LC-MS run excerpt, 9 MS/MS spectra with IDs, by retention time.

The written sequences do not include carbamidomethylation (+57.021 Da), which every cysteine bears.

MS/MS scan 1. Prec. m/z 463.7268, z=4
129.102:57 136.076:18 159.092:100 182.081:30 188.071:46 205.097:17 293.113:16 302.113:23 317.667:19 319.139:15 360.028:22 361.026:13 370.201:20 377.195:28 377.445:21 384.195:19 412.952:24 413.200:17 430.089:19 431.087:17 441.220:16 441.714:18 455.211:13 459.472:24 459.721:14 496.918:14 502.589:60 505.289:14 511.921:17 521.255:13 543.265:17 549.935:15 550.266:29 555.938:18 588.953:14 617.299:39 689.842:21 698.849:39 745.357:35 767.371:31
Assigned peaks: 205.097 = y(1); 319.139 = y(2); 543.265 = y(10)²⁺; 588.953 = y(16)³⁺; 767.371 = b(7); 370.201 = b(10)³⁺; 698.849 = b(14)²⁺; 511.921 = b(15)³⁺; 549.935 = b(16)³⁺; 302.113 = y(2)-NH3; 505.289 = b(5)-H2O; 317.667 = b(6)-H2O²⁺; 689.842 = b(14)-H2O²⁺; 459.472 = prec-NH3⁴⁺; 159.092 = imm. W; 459.721 = prec-NH3⁴⁺+i; 550.266 = b(16)³⁺+i
Candidate: SGLKHEDKRGGSGSHNW
Posterior probability: 90%
Error: +0.5 ppm | Order taken from the database: G2-D7, K8-G10, G11-S14

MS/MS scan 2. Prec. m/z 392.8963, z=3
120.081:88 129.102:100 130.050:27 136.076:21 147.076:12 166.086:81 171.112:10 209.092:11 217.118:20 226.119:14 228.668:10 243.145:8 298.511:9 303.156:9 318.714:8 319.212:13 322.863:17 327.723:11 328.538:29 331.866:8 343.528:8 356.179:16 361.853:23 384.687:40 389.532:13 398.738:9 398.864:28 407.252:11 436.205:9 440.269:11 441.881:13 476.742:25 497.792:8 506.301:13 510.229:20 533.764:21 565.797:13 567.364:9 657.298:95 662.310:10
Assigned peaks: 166.086 = y(1); 243.145 = b(2); 407.252 = b(7)²⁺; 506.301 = b(9)²⁺; 226.119 = b(2)-NH3; 398.738 = b(7)-NH3²⁺; 497.792 = b(9)-NH3²⁺; 120.081 = imm. F
Candidate: NKKISKNPTF
Posterior probability: 90%
Error: +0.7 ppm | Order taken from the database: N1-K2, K3-N7, P8-T9

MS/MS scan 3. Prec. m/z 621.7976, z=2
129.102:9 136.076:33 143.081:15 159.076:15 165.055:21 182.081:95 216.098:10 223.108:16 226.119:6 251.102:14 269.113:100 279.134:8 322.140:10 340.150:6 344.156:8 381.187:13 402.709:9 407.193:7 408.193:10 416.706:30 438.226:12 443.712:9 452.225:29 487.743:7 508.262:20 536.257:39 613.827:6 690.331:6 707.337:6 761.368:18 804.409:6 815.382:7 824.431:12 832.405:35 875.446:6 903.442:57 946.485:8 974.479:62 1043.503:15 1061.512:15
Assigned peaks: 182.081 = y(1); 269.113 = y(2); 340.150 = y(3); 707.337 = y(7); 143.081 = b(2); 536.257 = b(5); 761.368 = b(7); 381.187 = b(7)²⁺; 832.405 = b(8); 416.706 = b(8)²⁺; 903.442 = b(9); 452.225 = b(9)²⁺; 974.479 = b(10); 487.743 = b(10)²⁺; 1061.512 = b(11); 251.102 = y(2)-H2O; 322.140 = y(3)-H2O; 815.382 = b(8)-NH3; 408.193 = b(8)-NH3²⁺; 443.712 = b(9)-NH3²⁺; 1043.503 = b(11)-H2O; 508.262 = a(5); 804.409 = a(8); 875.446 = a(9); 946.485 = a(10); 159.076 = internal-AS; 226.119 = internal-PQ; 136.076 = imm. Y
Candidate: AAQQHPQAAASY
Posterior probability: 99%
Error: +1.4 ppm | Order taken from the database: Q3-H5, P6-Q7

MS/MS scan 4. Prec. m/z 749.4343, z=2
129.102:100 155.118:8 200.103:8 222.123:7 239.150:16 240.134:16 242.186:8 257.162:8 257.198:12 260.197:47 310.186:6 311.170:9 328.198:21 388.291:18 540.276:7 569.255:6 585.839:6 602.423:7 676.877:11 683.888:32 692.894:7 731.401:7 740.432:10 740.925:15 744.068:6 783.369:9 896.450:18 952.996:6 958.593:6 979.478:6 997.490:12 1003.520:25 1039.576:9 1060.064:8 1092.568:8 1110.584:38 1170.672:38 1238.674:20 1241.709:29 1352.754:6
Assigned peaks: 260.197 = y(2); 388.291 = y(3); 602.423 = y(5); 958.593 = y(8); 1170.672 = y(10); 585.839 = y(10)²⁺; 1241.709 = y(11); 257.162 = b(2); 328.198 = b(3); 540.276 = b(5); 783.369 = b(7); 896.450 = b(8); 997.490 = b(9); 1110.584 = b(10); 1238.674 = b(11); 683.888 = b(12)²⁺; 242.186 = y(2)-H2O; 676.877 = y(12)-NH3²⁺; 239.150 = b(2)-H2O; 240.134 = b(2)-NH3; 310.186 = b(3)-H2O; 311.170 = b(3)-NH3; 979.478 = b(9)-H2O; 1092.568 = b(10)-H2O; 740.432 = prec-H2O²⁺; 740.925 = prec-NH3²⁺; 200.103 = internal-QA; 257.198 = internal-KK; 569.255 = internal-PDNEI
Candidate: KQAPDNEITIKKL
Posterior probability: 99%
Error: -1.5 ppm | Order taken from the database: K1-Q2, P4-D5, N6-E7

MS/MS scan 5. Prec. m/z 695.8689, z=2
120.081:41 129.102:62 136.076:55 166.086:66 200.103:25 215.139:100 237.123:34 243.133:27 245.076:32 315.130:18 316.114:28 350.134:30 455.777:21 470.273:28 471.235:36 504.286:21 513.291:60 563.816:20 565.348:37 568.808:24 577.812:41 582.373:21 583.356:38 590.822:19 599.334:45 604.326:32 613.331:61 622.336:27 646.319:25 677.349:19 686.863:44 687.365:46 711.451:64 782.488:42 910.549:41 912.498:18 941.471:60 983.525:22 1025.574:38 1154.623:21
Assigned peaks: 166.086 = y(1); 237.123 = y(2); 243.133 = b(2); 470.273 = b(4); 583.356 = b(5); 711.451 = b(6); 782.488 = b(7); 910.549 = b(8); 455.777 = b(8)²⁺; 1025.574 = b(9); 513.291 = b(9)²⁺; 1154.623 = b(10); 577.812 = b(10)²⁺; 613.331 = b(11)²⁺; 565.348 = b(5)-H2O; 504.286 = b(9)-H2O²⁺; 568.808 = b(10)-H2O²⁺; 604.326 = b(11)-H2O²⁺; 215.139 = a(2); 686.863 = prec-H2O²⁺; 200.103 = internal-AQ; 245.076 = internal-DE; 315.130 = internal-AQD; 316.114 = internal-DEA; 120.081 = imm. F; 687.365 = prec-H2O²⁺+i
Candidate: EIARIKAQDEAF
Posterior probability: 99%
Error: -1.4 ppm | Order taken from the database: E1-I2, A3-R4

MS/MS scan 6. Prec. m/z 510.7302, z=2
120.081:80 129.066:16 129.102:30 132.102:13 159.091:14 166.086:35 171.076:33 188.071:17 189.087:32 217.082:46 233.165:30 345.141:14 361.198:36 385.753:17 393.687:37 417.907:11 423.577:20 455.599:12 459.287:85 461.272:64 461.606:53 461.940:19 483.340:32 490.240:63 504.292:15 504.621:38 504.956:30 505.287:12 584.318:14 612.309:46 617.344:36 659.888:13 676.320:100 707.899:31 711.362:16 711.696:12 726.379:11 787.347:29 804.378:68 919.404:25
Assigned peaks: 361.198 = y(2); 490.240 = y(3); 676.320 = y(4); 804.378 = y(5); 919.404 = y(6); 217.082 = b(2); 345.141 = b(3); 787.347 = y(5)-NH3; 393.687 = y(5)-H2O²⁺; 189.087 = a(2); 159.091 = imm. W
Candidate: TDQWERW
Posterior probability: 99%
Error: -0.2 ppm | Order taken from the database: R6-W7

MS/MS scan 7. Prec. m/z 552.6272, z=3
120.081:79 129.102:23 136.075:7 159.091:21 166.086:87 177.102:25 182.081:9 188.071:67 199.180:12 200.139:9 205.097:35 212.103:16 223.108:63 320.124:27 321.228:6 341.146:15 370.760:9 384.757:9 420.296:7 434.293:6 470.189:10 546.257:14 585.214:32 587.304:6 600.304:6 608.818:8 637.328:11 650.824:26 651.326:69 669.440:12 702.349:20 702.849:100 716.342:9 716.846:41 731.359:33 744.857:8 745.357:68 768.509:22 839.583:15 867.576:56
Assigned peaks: 205.097 = y(1); 320.124 = y(2); 669.440 = b(6); 768.509 = b(7); 384.757 = b(7)²⁺; 867.576 = b(8); 434.293 = b(8)²⁺; 839.583 = a(8); 159.091 = imm. W
Candidate: SRKVVVVVPNEEDW
Posterior probability: 90%
Error: -4.9 ppm | Order taken from the database: S1-V6, P9-E12

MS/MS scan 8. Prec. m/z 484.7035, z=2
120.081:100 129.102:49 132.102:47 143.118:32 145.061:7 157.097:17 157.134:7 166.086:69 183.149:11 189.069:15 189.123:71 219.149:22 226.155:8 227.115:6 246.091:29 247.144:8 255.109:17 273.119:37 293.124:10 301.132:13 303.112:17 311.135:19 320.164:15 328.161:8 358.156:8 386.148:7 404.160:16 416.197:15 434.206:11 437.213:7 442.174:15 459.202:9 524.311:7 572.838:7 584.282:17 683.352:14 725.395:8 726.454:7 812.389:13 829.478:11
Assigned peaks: 132.102 = y(1); 189.123 = y(2); 320.164 = y(3); 434.206 = y(5); 145.061 = b(2); 273.119 = b(3); 404.160 = b(4); 255.109 = b(3)-H2O; 386.148 = b(4)-H2O; 246.091 = internal-MGG; 303.112 = internal-GGMG
Candidate: GSQMMGGMGL
Posterior probability: 99%
Error: -0.1 ppm | Order taken from the database: G1-S2

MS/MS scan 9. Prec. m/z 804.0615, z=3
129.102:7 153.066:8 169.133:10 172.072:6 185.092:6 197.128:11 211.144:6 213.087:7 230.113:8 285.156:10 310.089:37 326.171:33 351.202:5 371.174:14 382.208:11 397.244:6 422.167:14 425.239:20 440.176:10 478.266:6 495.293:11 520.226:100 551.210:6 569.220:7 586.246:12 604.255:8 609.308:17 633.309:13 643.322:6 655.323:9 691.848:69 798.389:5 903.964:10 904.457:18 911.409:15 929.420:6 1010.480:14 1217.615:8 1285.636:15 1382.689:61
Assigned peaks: 351.202 = y(3); 1285.636 = y(11); 643.322 = y(11)²⁺; 1382.689 = y(12); 691.848 = y(12)²⁺; 903.964 = y(16)²⁺; 230.113 = b(2); 604.255 = b(6); 929.420 = b(9); 213.087 = b(2)-NH3; 586.246 = b(6)-H2O; 911.409 = b(9)-H2O; 1010.480 = b(10)-H2O; 798.389 = prec-NH3³⁺; 326.171 = internal-EPV; 425.239 = internal-PVEV
Candidate: QTGSTEPVEVPPELCHGIQGKF
Posterior probability: 90%
Error: -0.3 ppm | Order taken from the database: Q1-T2, G3-E6, P7-E9, P12-Q19, G20-F22

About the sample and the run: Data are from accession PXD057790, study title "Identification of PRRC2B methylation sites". The sample was prepared from Homo sapiens. Recorded for this sample: strain: HEK 293T; extract: chymotrypsin digest. Digestion: chymotrypsin. Spectra were acquired by HCD fragmentation; the instrument was Q Exactive.